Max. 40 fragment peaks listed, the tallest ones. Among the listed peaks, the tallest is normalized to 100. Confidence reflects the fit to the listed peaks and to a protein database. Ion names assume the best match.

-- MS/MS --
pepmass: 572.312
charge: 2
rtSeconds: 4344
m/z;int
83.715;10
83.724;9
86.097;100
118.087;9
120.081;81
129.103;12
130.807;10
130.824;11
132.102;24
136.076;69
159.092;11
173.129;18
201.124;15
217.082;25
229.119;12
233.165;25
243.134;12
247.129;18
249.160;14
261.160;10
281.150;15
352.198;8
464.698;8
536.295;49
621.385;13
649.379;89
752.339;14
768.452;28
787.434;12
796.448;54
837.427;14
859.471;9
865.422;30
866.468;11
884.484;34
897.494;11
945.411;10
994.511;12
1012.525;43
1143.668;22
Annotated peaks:
* 86.097 = immonium L/I
* 649.379 = b5+
* 120.081 = immonium F
* 796.448 = b6+
* 536.295 = b4+
* 1012.525 = b8+
* 768.452 = a6+
* 233.165 = int IF-CO
* 217.082 = int TD
* 132.102 = y1+
* 247.129 = y2+
* 621.385 = a5+
* 243.134 = int IE
* 229.119 = y2-H2O+
* 994.511 = b8-H2O+
* 897.494 = b7+
* 261.160 = int IF
ID: RHIEIFTDL
Match confidence: 99%
Chemical formula: C52H82N14O15
Calculated mass: 1142.6084 Da
From protein: X-ray repair cross-complementing protein 5 (XRCC5, P13010)
Residues: 130-138
Species: Homo sapiens
Precursor neutral mass: 1142.609 Da

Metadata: The sample analysed here came from Homo sapiens. The sample: material: lung tumor tissue; clinical group: non-small cell lung carcinoma; extract: MHC class I immunoprecipitation (W6/32), eluted peptides. Peptides analyzed as is, no protease digest. Instrument = orbitrap.